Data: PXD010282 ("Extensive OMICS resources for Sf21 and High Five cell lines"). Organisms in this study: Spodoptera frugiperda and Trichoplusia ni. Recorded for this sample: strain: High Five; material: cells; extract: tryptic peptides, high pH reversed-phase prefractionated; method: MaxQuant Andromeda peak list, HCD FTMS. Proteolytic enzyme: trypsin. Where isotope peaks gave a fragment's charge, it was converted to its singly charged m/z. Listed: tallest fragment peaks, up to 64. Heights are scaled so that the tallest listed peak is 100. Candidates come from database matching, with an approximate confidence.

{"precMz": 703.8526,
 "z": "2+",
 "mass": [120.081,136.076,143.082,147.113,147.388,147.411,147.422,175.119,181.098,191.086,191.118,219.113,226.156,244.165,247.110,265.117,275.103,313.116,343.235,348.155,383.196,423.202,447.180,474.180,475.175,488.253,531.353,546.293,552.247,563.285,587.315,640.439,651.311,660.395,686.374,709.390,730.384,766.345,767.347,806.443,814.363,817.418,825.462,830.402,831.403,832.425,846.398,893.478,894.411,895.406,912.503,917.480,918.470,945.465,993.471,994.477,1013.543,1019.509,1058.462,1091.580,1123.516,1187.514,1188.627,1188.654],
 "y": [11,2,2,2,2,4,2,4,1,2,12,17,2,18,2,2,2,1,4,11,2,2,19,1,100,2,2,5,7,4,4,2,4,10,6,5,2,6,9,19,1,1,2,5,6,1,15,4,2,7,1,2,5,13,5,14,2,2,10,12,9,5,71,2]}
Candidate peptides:
- SMPPTSPPPGDVPK (confident, 99%)
PTMs: none; Elemental formula: C62H99N15O20S; Calculated monoisotopic mass: 1405.6912 Da; Protein's organism: Trichoplusia ni; Precursor neutral mass: 1405.691 Da; Stretches of unproven order: S1-M2, P4-T5, P8-D11
Fragment ions:
- y1, 147.11
- a2, 191.09
- y2-H2O, 226.16
- y2, 244.17
- y3, 343.24
- internal PPTS, 383.20
- y11²⁺, 546.29
- internal PPPGDV, 563.29
- y7, 709.39
- y8, 806.44
- y9, 893.48
- y11, 1091.58
- y12, 1188.63